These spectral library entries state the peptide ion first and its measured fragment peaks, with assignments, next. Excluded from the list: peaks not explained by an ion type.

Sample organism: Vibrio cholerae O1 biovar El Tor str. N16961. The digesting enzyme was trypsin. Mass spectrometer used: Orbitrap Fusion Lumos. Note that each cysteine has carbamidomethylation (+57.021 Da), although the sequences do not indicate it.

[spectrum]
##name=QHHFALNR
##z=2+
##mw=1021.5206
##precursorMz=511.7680
#mass  rel_int  Ion
110.071  247  imm. H
175.119  159  y1+
248.114  401  b2-H2O+
249.098  347  b2-NH3+
266.126  122  b2+
379.209  336  y6++
385.174  84  b3-H2O+
386.156  209  b3-NH3+
402.245  76  y3+
447.740  115  y7++
473.283  268  y4+
502.762  522  p-H2O++
503.259  724  p-NH3++
533.225  63  b4-NH3+
620.352  637  y5+
757.411  999  y6+
Est. probability: 99%